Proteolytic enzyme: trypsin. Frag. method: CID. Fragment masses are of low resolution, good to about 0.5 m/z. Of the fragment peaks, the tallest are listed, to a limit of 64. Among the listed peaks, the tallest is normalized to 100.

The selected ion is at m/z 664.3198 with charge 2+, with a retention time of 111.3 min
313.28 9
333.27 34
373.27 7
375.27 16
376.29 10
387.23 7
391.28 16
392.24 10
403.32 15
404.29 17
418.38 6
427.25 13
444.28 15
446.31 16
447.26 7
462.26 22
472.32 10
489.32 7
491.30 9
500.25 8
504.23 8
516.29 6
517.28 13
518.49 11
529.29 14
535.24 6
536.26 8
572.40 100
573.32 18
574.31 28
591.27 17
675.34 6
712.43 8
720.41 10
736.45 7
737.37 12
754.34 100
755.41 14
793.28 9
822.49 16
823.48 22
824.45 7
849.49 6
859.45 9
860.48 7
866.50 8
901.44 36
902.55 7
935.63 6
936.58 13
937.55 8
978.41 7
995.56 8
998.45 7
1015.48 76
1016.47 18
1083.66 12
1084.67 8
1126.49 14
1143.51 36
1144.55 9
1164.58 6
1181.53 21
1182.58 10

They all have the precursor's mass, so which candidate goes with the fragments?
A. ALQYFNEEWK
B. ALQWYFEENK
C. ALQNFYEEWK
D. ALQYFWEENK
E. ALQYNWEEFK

Chosen: C (ALQNFYEEWK).

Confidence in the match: high, 99%
Fragment assignments: 313.28 b3, 333.27 y2, 427.25 b4, 444.28 y3-H2O, 462.26 y3, 572.40 y8(2+), 574.31 b5, 591.27 y4, 720.41 b6-NH3, 736.45 y5-H2O, 737.37 b6, 754.34 y5, 755.41 y5 isotope, 849.49 b7-NH3, 866.50 b7, 901.44 y6, 902.55 y6 isotope, 978.41 b8-NH3, 995.56 b8, 998.45 y7-NH3, 1015.48 y7, 1016.47 y7 isotope, 1126.49 y8-NH3, 1143.51 y8, 1144.55 y8 isotope, 1164.58 b9-NH3, 1181.53 b9, 1182.58 b9 isotope